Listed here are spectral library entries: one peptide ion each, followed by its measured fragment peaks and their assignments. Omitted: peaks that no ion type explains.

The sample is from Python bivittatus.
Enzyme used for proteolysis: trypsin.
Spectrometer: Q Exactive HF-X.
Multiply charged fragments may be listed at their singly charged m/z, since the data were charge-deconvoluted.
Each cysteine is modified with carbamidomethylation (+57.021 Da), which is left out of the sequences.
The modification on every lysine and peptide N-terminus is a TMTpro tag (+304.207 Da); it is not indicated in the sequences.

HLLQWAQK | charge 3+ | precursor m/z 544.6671
442.273[100] (b1+); 555.357[95] (b2+); 668.441[60] (b3+); 796.499[52] (b4+); 451.320[47] (y1+); 159.092[47] (Imm-W); 650.415[40] (y3+); 579.378[35] (y2+); 562.351[27] (y2-NH3+); 414.278[17] (a1+)
221.640[17] (b1++); 836.495[16] (y4+); 640.446[15] (a3+); 305.214[14] (cleaved tag); 527.362[14] (a2+); 561.367[10] (y2-H2O+); 110.072[9] (Imm-H); 768.504[9] (a4+); 633.388[8] (y3-NH3+); 1053.618[6] (b6+)
242.150[6] (LQ internal); 982.577[5] (b5+); 386.184[5] (QWA internal); 947.526[5] (y5-NH3+); 287.149[4] (QW-CO internal); 954.583[4] (a5+); 230.129[2] (WA-CO internal); 964.551[2] (y5+); 258.123[2] (WA internal); 315.144[2] (QW internal)
199.180[2] (LL-CO internal); 227.175[2] (LL internal); 200.103[2] (AQ internal)
Confidence: 0.99

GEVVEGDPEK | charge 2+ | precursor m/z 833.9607
677.415[100] (y3+); 1666.913[87] (p+); 990.506[70] (b7+); 590.347[21] (b3+); 451.320[19] (y1+); 491.279[17] (b2+); 689.415[16] (b4+); 818.458[15] (b5+); 849.464[11] (y5+); 978.506[9] (y6+)
305.214[7] (cleaved tag); 1077.574[6] (y7+); 562.352[5] (a3+); 362.236[5] (b1+); 1216.600[5] (b9+); 875.479[4] (b6+); 792.442[3] (y4+); 1176.642[3] (y8+); 463.283[2] (a2+); 661.420[2] (a4+)
659.405[2] (y3-H2O+); 580.363[2] (y2+); 960.494[2] (y6-H2O+); 972.497[2] (b7-H2O+); 790.462[2] (a5+)
Confidence: 0.99

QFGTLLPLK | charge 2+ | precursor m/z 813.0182
661.458[100] (y3+); 1625.032[62] (p+); 964.580[55] (b6+); 451.320[53] (y1+); 851.495[45] (b5+); 433.273[33] (b1+); 738.412[25] (b4+); 305.215[23] (cleaved tag); 774.542[20] (y4+); 580.340[10] (b2+)
120.081[9] (Imm-F); 833.484[9] (b5-H2O+); 823.501[8] (a5+); 405.279[7] (a1+); 1192.760[7] (y8+); 637.364[6] (b3+); 710.416[6] (a4+); 936.585[5] (a6+); 1045.697[5] (y7+); 564.406[5] (y2+)
887.626[5] (y5+); 211.144[4] (LP internal); 720.402[4] (b4-H2O+); 1174.718[4] (b8+); 552.347[4] (a2+)
Confidence: 0.99